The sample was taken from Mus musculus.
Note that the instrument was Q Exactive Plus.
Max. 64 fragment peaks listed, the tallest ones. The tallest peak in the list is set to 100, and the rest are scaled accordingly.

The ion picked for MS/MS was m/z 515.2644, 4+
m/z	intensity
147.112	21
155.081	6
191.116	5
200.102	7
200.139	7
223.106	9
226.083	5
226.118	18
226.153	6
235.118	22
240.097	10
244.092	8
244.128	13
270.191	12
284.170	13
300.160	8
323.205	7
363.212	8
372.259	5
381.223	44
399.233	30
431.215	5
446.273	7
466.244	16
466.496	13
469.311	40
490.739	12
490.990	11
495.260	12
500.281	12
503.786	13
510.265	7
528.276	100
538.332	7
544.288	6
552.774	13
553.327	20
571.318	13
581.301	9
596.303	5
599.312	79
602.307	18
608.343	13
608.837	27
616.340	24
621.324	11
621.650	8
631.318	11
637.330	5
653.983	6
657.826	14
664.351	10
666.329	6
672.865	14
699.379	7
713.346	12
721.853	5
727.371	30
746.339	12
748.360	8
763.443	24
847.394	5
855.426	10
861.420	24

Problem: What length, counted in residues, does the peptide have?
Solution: Length: 17 residues.

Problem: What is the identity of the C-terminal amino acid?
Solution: It is lysine (K).

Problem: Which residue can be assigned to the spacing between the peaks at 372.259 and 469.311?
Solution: The observed gap, 97.052, agrees with the residue mass of proline (P), 97.053.

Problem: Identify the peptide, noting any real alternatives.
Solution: RLEEAQQVDKPQS(ph)PPKK
Match confidence: almost certain, 99%

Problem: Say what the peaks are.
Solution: b4 at 528.276, b5 at 599.312, b3-H2O at 381.223, y4 at 469.311, b6 at 727.371, b3 at 399.233, y7 at 861.420, y7-H3PO4 at 763.443, y1 at 147.112, int PQ at 226.118, y10 2+ at 602.307, y11-NH3 2+ at 657.826, y9 2+ at 552.774, a5 at 571.318, y9-H3PO4 2+ at 503.786, int DK at 244.128, a4 at 500.281, y8 2+ at 495.260, b2 at 270.191, b7 at 855.426, b5-H2O at 581.301, b5 2+ at 300.160, b4-H2O at 510.265, y5-H3PO4 at 538.332, a6 at 699.379, y8-H3PO4 2+ at 446.273, int PPK at 323.205, int AQ at 200.102, int KP at 226.153, y7 2+ at 431.215, y12-NH3 2+ at 721.853, b3-H2O 2+ at 191.116, y3 at 372.259

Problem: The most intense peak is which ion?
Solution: m/z: 528.276 | Ion: b4 | Description: the first 4 residues (RLEE), charge 1+

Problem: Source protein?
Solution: Protein Jumonji (Jarid2, Q62315), residues 437 to 453.